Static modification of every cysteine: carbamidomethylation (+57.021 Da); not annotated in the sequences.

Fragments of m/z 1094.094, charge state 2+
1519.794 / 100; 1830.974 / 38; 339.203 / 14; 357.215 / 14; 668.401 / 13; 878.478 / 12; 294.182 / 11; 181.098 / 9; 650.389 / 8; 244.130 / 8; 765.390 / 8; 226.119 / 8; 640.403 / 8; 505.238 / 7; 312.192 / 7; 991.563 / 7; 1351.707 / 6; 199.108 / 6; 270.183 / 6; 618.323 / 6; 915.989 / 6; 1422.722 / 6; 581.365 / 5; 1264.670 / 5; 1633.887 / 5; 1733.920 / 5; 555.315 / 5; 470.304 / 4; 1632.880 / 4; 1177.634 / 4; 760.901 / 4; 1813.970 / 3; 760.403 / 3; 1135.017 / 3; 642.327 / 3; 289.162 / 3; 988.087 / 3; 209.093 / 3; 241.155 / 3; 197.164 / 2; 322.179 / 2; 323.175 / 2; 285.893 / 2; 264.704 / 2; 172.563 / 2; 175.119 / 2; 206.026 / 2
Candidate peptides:
1. DKLPTLPASSWILFISENR, 99%
Modified residues: none; Chemical formula: C101H159N25O29; Monoisotopic mass: 2186.1736 Da; Explained intensity: 89%; Cleavages seen: 16 of 18; Taxon: Gibberella zeae
Assignments:
175.119	y1
181.098	int PT-H2O
199.108	int PT
226.119	b2-H2O
244.130	b2
289.162	y2
294.182	int LPT-H2O
312.192	int LPT
339.203	b3-H2O
357.215	b3
505.238	y4
555.315	b5
618.323	y5
640.403	a6
642.327	int PASSWI
650.389	b6-H2O
668.401	b6
760.403	y13(2+)
760.901	y13(2+)+i
765.390	y6
878.478	y7
915.989	y16(2+)
991.563	y8
1177.634	y9
1264.670	y10
1351.707	y11
1422.722	y12
1519.794	y13
1632.880	y14
1633.887	y14+i
1733.920	y15
1813.970	y16-NH3
1830.974	y16

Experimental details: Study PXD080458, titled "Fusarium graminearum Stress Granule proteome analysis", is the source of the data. Biological source: Fusarium graminearum. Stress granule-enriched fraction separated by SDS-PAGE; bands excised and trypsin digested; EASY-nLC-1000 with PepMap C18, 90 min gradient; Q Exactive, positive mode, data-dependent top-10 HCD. Conditions of this sample: extract: stress granule-enriched fraction. Protease for the digest: trypsin. The mass spectrometer was Q Exactive.